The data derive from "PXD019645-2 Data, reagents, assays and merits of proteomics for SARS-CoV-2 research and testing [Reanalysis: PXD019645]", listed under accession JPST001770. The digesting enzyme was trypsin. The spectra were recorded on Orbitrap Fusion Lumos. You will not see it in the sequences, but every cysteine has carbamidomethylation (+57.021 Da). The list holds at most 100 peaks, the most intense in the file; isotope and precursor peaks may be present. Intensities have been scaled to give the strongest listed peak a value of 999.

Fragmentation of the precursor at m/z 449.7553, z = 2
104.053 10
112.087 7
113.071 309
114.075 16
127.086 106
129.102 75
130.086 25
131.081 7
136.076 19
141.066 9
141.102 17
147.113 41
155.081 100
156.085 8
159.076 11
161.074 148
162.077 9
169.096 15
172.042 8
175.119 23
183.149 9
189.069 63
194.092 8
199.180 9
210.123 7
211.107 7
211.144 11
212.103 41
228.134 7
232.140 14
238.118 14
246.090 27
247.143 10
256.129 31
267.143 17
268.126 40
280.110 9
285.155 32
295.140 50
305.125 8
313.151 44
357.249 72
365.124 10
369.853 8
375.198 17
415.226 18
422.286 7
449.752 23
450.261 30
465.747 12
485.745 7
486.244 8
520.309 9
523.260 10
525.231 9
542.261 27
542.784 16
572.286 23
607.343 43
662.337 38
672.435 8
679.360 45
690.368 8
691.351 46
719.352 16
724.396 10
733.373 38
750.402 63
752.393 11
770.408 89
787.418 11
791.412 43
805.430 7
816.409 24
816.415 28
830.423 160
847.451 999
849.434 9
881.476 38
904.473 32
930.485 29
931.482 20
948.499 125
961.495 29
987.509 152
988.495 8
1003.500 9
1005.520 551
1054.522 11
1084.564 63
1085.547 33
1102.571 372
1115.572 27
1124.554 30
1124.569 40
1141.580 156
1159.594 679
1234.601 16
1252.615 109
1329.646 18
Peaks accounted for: y1 +K = 147.113 | y3 +PL = 357.249 | y4 +Y = 520.309 | y5 +S = 607.343 | y6 +Y = 770.408 | b4 = 542.261 | b6 +PL = 752.393 | y1-H2O = 129.102 | y1-NH3 = 130.086 | b4-NH3 = 525.231 | precursor^2 = 449.752 | immonium Y = 136.076
Candidates:
1. KYSYPLK: probable, 90%
Molecular formula: C44H67N9O11
Precursor mass error: +0.0 ppm
Intensity explained: 7%
Cleavages seen: 5 of 6
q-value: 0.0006